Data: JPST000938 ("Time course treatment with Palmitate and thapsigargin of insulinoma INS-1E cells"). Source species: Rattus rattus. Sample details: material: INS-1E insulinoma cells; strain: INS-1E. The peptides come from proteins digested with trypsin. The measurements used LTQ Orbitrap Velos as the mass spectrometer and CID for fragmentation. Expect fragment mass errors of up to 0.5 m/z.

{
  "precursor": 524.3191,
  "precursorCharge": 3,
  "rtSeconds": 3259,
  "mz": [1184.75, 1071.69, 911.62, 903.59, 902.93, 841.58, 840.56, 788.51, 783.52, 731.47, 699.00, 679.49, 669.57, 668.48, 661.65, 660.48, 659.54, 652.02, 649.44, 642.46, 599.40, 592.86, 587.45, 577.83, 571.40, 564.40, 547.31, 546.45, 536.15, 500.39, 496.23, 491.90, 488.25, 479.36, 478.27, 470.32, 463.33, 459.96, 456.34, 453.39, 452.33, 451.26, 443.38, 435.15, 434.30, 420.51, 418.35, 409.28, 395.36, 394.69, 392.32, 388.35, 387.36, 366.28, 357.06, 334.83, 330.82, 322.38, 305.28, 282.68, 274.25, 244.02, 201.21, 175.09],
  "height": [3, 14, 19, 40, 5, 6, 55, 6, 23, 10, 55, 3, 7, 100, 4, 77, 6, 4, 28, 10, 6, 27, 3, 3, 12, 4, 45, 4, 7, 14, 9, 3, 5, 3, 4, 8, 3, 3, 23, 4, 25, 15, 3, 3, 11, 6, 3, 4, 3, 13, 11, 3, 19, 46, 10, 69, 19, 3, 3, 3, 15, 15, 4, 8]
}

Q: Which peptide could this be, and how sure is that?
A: (+304.21)-ELLAGDPAILVR
ID confidence: 99%

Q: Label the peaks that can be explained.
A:
| m/z | ion |
|---|---|
| 175.09 | y1 |
| 274.25 | y2 |
| 330.82 | b3(2+) |
| 334.83 | y6(2+) |
| 366.28 | b4(2+) |
| 387.36 | y3 |
| 388.35 | y3 13C |
| 392.32 | y7(2+) |
| 434.30 | b1 |
| 435.15 | b1 13C |
| 443.38 | b6-H2O(2+) |
| 452.33 | b6(2+) |
| 456.34 | y9(2+) |
| 491.90 | b7-H2O(2+) |
| 500.39 | y4 |
| 547.31 | b2 |
| 571.40 | y5 |
| 592.86 | b9(2+) |
| 642.46 | b3-H2O |
| 649.44 | b10(2+) |
| 660.48 | b3 |
| 661.65 | b3 13C |
| 668.48 | y6 |
| 669.57 | y6 13C |
| 699.00 | b11(2+) |
| 731.47 | b4 |
| 783.52 | y7 |
| 788.51 | b5 |
| 840.56 | y8 |
| 841.58 | y8 13C |
| 903.59 | b6 |
| 911.62 | y9 |
| 1071.69 | b8 |
| 1184.75 | b9 |

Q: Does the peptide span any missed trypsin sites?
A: Zero missed sites.

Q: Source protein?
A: BLOC-2 complex member HPS6 (Hps6, Q7M733, Rattus norvegicus), residues 24 to 35.

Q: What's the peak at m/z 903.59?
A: The peak at m/z 903.59 is the ion b6, which here means the first 6 residues (ELLAGD), charge 1+.